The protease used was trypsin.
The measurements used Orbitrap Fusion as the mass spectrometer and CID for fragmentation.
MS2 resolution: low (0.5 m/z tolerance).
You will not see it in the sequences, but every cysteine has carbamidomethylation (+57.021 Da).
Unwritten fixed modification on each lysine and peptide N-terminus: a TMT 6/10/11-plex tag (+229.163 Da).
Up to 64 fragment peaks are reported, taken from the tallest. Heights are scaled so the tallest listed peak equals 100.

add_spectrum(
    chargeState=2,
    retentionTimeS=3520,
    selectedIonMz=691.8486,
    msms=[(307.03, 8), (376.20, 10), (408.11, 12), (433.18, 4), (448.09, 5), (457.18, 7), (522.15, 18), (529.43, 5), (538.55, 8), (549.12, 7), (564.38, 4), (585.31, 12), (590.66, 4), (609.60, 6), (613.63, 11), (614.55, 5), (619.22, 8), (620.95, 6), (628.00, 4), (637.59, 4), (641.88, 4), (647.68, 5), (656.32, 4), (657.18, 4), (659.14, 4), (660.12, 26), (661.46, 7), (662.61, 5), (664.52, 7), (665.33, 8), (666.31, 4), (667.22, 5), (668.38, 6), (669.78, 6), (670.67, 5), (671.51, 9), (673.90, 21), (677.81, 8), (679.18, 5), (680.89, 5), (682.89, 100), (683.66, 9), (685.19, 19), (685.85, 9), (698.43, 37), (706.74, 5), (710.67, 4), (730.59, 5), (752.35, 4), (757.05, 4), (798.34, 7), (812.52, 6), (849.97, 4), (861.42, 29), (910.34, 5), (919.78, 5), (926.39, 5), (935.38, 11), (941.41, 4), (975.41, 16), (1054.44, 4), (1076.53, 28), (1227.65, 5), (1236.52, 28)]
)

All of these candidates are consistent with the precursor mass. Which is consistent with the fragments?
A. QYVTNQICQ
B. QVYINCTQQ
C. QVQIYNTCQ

C
The matched b and y ions number 4 for A, 4 for B and 13 for C.

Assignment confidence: 99%
Explained peaks: y2 (307.03) | y3 (408.11) | b2 (457.18) | y4 (522.15) | b3 (585.31) | y5-H2O (667.22) | precursor-H2O++ (682.89) | y5 (685.19) | b4 (698.43) | y6 (798.34) | b5 (861.42) | y7 (926.39) | b6 (975.41) | b7 (1076.53) | b8 (1236.52)